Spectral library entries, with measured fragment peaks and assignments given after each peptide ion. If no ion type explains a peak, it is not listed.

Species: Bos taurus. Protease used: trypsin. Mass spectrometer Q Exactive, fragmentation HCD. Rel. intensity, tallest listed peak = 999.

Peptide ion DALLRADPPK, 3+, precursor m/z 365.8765
147.113	315	y1
159.076	448	a2
187.071	150	b2
195.113	44	int. PP
226.155	49	y2-H2O
244.166	332	y2
266.161	44	y7 3+
341.218	999	y3
343.172	49	int. RAD
398.737	53	y7 2+
455.278	43	y8 2+
456.255	433	int. LRAD
569.339	685	b5
640.378	83	b6
Assignment confidence: 99%

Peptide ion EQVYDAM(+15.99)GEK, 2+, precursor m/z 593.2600
147.113	224	y1
240.098	999	b2-H2O
241.081	140	b2-NH3
258.109	427	b2
276.156	134	y2
333.177	195	y3
339.167	398	b3-H2O
416.213	169	y4-CH4SO
551.251	331	y5
602.280	295	y6-CH4SO
666.275	606	y6
765.343	584	y7-CH4SO
829.339	983	y7
864.414	282	y8-CH4SO
928.415	502	y8
Assignment confidence: 99%

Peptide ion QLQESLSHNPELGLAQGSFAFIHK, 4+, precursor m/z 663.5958
147.113	162	y1
173.128	381	int. SL-CO
200.103	208	int. AQ
201.124	276	int. SL
214.155	382	a2
225.121	148	b2-NH3
242.150	273	b2
258.108	137	int. QE
266.161	158	y2-H2O
284.171	460	y2
353.182	390	b3-NH3
508.768	171	y9-H2O 2+
509.264	299	y9-NH3 2+
510.244	241	b9-H2O 2+
544.328	188	y4
553.292	171	y10 2+
615.366	364	y5
623.296	258	b11-H2O 2+
632.299	171	b11 2+
679.842	156	b12-H2O 2+
680.337	167	b12-NH3 2+
708.350	756	b13-H2O 2+
717.353	309	b13 2+
762.430	300	y6
764.887	284	b14-H2O 2+
800.405	182	b15-H2O 2+
849.463	285	y7
906.483	999	y8
1017.523	320	y9-NH3
1019.490	136	b9-H2O
1020.484	219	b9-NH3
1034.542	245	y9
1105.582	228	y10
Assignment confidence: 99%

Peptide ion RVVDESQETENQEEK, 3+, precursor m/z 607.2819
470.273	497	b4
472.221	299	b8 2+
558.744	371	y9-H2O 2+
599.311	999	b5
647.299	569	y5
668.337	333	b6-H2O
686.351	616	b6
776.337	366	y6
814.406	630	b7
877.393	988	y7
1006.440	370	y8
Assignment confidence: 99%